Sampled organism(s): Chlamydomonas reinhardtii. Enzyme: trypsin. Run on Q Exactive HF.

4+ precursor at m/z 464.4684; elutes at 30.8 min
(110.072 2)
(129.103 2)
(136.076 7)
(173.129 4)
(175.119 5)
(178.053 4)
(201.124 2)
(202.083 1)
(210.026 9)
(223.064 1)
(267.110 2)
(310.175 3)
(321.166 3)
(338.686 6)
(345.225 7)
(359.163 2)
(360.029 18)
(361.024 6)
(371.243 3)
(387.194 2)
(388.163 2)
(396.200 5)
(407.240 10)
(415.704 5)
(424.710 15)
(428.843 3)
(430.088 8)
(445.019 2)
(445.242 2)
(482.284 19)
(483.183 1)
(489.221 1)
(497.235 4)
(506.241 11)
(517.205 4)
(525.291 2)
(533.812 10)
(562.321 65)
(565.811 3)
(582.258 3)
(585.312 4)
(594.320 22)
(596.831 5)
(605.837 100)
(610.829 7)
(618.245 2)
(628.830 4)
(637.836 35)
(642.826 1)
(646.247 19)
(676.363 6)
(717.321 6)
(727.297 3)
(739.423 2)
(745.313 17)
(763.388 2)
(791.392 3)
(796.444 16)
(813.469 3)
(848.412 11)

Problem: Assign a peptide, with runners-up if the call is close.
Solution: {"YSHEEVVYGDGHHGLR": 0.99}

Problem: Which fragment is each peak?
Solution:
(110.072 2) imm(H)
(129.103 2) unassigned
(136.076 7) imm(Y)
(173.129 4) unassigned
(175.119 5) y_1
(178.053 4) unassigned
(201.124 2) unassigned
(202.083 1) unassigned
(210.026 9) unassigned
(223.064 1) unassigned
(267.110 2) unassigned
(310.175 3) y_5++
(321.166 3) unassigned
(338.686 6) y_6++
(345.225 7) y_3
(359.163 2) unassigned
(360.029 18) unassigned
(361.024 6) unassigned
(371.243 3) unassigned
(387.194 2) y_7-H2O++
(388.163 2) b_3
(396.200 5) y_7++
(407.240 10) unassigned
(415.704 5) y_8-H2O++
(424.710 15) y_8++
(428.843 3) unassigned
(430.088 8) unassigned
(445.019 2) unassigned
(445.242 2) unassigned
(482.284 19) y_4
(483.183 1) internal-SHEE
(489.221 1) unassigned
(497.235 4) y_9-H2O++
(506.241 11) y_9++
(517.205 4) b_4
(525.291 2) unassigned
(533.812 10) unassigned
(562.321 65) unassigned
(565.811 3) unassigned
(582.258 3) unassigned
(585.312 4) unassigned
(594.320 22) unassigned
(596.831 5) unassigned
(605.837 100) unassigned
(610.829 7) unassigned
(618.245 2) unassigned
(628.830 4) unassigned
(637.836 35) unassigned
(642.826 1) unassigned
(646.247 19) b_5
(676.363 6) y_6
(717.321 6) a_6
(727.297 3) unassigned
(739.423 2) unassigned
(745.313 17) b_6
(763.388 2) unassigned
(791.392 3) y_7
(796.444 16) unassigned
(813.469 3) unassigned
(848.412 11) y_8

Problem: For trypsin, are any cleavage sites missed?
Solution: No missed sites.

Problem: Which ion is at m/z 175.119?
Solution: That's y_1 at m/z 175.119, in other words the last residue (R), charge 1+.